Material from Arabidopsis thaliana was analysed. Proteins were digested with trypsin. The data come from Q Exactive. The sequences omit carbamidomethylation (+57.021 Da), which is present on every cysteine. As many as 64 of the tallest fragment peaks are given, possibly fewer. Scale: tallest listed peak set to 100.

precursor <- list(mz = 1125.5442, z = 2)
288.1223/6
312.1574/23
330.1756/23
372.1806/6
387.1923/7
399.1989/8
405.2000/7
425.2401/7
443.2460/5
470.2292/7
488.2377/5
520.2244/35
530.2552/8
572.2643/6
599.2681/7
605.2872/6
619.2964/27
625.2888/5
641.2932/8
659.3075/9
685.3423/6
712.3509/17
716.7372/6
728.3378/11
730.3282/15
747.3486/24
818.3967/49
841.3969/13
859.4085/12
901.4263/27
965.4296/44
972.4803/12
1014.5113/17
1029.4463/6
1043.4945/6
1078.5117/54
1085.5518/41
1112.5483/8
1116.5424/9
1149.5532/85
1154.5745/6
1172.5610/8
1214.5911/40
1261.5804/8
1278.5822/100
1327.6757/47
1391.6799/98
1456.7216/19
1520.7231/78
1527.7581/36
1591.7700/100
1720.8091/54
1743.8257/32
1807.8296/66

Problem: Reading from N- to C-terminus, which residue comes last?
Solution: K, that is, lysine.

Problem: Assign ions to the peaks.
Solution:
y11	1278.5822
y14	1591.7700
y12	1391.6799
y10	1149.5532
y13	1520.7231
y16	1807.8296
y15	1720.8091
y9	1078.5117
y7	818.3967
y12-CH4SO	1327.6757
y8	965.4296
y10-CH4SO	1085.5518
y11-CH4SO	1214.5911
y14-CH4SO	1527.7581
y4	520.2244
y16-CH4SO	1743.8257
y5	619.2964
y8-CH4SO	901.4263
y6	747.3486
b3-H2O	312.1574
y13-CH4SO	1456.7216
y9-CH4SO	1014.5113
b7-H2O	712.3509
y6-NH3	730.3282
b8-H2O	841.3969
b9	972.4803
b8	859.4085
precursor-H2O²⁺	1116.5424
y11-NH3	1261.5804
b11	1172.5610
b4-H2O	425.2401
y3-H2O	387.1923
y3	405.2000
int. SEA	288.1223
b11-H2O	1154.5745
int. ELE	372.1806
b4	443.2460

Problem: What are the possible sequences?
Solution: LESLSEAELEALM(+15.99)AQVDEEK
Confidence: almost certain, 99%
Close rivals: none found

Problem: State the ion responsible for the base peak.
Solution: m/z 1278.5822 is due to y11, that is, the last 11 residues (EALMAQVDEEK), charge 1+.

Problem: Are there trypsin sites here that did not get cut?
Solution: Count: 0.